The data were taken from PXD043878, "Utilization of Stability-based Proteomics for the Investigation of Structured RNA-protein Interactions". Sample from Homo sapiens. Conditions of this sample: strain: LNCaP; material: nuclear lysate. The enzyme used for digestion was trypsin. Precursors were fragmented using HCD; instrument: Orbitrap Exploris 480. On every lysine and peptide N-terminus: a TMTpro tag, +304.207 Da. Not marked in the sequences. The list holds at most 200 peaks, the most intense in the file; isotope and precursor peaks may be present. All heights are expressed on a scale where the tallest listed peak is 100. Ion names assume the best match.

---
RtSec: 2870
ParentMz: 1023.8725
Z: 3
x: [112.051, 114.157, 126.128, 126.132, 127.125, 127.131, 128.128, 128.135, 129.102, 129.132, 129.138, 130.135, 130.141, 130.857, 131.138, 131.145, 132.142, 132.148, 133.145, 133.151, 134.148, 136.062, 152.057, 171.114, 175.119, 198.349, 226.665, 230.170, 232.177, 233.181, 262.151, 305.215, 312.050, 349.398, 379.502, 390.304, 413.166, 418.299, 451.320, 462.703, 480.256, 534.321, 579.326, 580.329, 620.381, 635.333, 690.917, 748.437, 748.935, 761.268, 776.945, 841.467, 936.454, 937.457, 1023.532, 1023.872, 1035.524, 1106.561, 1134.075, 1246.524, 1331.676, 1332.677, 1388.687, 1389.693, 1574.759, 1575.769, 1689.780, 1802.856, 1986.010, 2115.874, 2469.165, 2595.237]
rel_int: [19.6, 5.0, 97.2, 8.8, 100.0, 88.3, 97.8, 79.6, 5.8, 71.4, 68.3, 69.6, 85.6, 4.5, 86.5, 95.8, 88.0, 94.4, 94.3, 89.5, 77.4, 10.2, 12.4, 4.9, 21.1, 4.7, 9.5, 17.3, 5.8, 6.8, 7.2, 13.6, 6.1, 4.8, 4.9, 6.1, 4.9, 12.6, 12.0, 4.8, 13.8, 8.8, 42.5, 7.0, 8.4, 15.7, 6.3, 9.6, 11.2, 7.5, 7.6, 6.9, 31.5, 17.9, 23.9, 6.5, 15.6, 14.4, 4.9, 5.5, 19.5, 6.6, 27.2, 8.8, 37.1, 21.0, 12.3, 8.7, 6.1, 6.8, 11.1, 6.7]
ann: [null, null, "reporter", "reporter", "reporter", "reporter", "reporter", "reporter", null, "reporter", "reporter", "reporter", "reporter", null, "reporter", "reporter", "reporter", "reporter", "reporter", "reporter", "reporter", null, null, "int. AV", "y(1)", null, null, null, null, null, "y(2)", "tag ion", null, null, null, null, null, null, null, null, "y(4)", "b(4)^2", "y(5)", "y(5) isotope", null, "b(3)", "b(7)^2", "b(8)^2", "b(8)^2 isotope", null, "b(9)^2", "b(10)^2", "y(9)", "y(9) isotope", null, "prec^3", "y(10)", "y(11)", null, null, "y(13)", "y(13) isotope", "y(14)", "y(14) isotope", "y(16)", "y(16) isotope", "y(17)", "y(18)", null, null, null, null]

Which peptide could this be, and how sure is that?
SQDKSLLDGEGPQAVGGQDVAFSR (near certain, 99%)

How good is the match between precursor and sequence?
The calculated value is m/z 1023.8747, and the resulting error is -2.2 ppm.

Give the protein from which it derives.
SH3 and PX domain-containing protein 2B (SH3PXD2B, A1X283), residues 675 to 698.

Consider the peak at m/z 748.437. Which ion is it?
m/z 748.437: b(8)^2, the first 8 residues (SQDKSLLD), charge 2+.